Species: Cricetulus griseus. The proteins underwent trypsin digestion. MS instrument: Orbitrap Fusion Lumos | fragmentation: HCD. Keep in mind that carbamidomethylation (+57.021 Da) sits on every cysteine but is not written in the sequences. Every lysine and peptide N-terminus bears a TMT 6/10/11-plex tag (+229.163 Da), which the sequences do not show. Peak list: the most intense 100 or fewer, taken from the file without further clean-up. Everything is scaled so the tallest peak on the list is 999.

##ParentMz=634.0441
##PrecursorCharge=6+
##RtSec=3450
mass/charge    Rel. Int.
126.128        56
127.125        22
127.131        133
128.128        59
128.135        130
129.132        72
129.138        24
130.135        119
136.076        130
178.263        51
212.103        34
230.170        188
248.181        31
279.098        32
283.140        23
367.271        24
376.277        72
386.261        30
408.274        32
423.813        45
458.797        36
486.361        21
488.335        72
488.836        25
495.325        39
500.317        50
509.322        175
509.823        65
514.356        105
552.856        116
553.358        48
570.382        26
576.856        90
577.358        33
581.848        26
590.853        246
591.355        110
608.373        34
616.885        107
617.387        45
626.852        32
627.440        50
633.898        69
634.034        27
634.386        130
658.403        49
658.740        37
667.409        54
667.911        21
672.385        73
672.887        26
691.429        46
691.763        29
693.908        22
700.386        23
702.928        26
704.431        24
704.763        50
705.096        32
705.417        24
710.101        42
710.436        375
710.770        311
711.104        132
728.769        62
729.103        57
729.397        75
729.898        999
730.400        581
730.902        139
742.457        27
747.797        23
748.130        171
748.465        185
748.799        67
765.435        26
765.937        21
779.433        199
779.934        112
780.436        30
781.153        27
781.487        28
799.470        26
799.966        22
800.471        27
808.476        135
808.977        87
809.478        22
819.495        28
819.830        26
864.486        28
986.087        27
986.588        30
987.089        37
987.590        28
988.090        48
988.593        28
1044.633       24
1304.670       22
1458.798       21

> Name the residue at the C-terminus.
K (lysine).

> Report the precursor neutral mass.
It is 3798.221 Da, since (m/z − 1.00728) × 6 gives that value.

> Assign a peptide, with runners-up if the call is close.
VKETTYYDVLGVKPNATQEELKK
Confidence: confident, 99%

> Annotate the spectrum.
m/z 376.277: y1
m/z 367.271: y2^2+
m/z 423.813: y3^2+
m/z 488.335: y4^2+
m/z 552.856: y5^2+
m/z 616.885: y6^2+
m/z 667.409: y7^2+
m/z 702.928: y8^2+
m/z 808.476: y10^2+
m/z 658.403: y11^3+
m/z 691.429: y12^3+
m/z 710.436: y13^3+
m/z 748.130: y14^3+
m/z 781.153: y15^3+
m/z 819.495: y16^3+
m/z 408.274: b3^2+
m/z 458.797: b4^2+
m/z 509.322: b5^2+
m/z 590.853: b6^2+
m/z 672.385: b7^2+
m/z 1458.798: b8
m/z 729.898: b8^2+
m/z 779.433: b9^2+
m/z 864.486: b11^2+
m/z 728.769: b13^3+
m/z 608.373: y6-17^2+
m/z 799.470: y10-18^2+
m/z 500.317: b5-18^2+
m/z 581.848: b6-18^2+
m/z 212.103: int. PN
m/z 279.098: int. YD
m/z 283.140: int. PNA
m/z 514.356: int. GVK
m/z 627.440: int. LGVK
m/z 136.076: immonium Y
m/z 230.170: tag ion
m/z 126.128: reporter
m/z 127.125: reporter
m/z 127.131: reporter
m/z 128.128: reporter
m/z 128.135: reporter
m/z 129.132: reporter
m/z 129.138: reporter
m/z 130.135: reporter
m/z 488.836: y4^2+ isotope
m/z 509.823: b5^2+ isotope
m/z 553.358: y5^2+ isotope
m/z 591.355: b6^2+ isotope
m/z 617.387: y6^2+ isotope
m/z 658.740: y11^3+ isotope
m/z 667.911: y7^2+ isotope
m/z 672.887: b7^2+ isotope
m/z 691.763: y12^3+ isotope
m/z 710.770: y13^3+ isotope
m/z 711.104: y13^3+ 2nd isotope
m/z 729.103: b13^3+ isotope
m/z 730.400: b8^2+ isotope
m/z 730.902: b8^2+ 2nd isotope
m/z 748.465: y14^3+ isotope
m/z 748.799: y14^3+ 2nd isotope
m/z 779.934: b9^2+ isotope
m/z 780.436: b9^2+ 2nd isotope
m/z 781.487: y15^3+ isotope
m/z 799.966: y10-18^2+ isotope
m/z 800.471: y10-18^2+ 2nd isotope
m/z 808.977: y10^2+ isotope
m/z 809.478: y10^2+ 2nd isotope
m/z 819.830: y16^3+ isotope